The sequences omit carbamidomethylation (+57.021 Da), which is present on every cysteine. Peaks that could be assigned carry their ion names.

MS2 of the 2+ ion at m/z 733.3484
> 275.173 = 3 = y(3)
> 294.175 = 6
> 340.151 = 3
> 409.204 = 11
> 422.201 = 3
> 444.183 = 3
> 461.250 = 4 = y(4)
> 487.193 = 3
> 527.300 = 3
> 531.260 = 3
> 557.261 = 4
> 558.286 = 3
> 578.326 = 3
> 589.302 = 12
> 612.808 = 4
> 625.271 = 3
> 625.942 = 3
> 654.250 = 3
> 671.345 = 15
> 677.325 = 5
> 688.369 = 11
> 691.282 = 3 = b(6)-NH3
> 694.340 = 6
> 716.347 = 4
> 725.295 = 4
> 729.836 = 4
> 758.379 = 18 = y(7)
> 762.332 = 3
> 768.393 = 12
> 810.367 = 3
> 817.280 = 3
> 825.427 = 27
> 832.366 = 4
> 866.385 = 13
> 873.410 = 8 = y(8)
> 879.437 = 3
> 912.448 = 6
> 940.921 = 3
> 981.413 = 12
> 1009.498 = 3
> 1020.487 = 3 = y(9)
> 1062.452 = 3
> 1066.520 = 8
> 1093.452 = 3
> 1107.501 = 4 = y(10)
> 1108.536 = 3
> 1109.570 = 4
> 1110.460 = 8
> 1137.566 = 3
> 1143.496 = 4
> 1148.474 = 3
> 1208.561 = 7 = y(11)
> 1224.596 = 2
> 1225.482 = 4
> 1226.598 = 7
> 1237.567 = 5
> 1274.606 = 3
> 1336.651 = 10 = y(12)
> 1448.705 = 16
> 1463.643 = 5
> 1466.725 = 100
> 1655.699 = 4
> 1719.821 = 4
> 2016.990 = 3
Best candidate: EKTSFDPAEWGAK (90%)
PTMs: none; Chemical formula: C66H96N16O22; Precursor error: -4.3 ppm; Cleavages seen: 8 of 12; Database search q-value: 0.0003; Protein match: Sperm surface protein Sp17 (Spa17, Q62252); Position in protein: 51-63; Stretches of unproven order: P7-E9, G11-K13

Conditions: Species sampled: Mus musculus. The sample: material: sperm from caudal epididymis; time: 8 weeks old; multiplexed genotypes: Tmem232 knockout and wild type. Protein cleavage by trypsin. MS used: timsTOF Pro. Note that fragments of known charge are reported as if singly charged.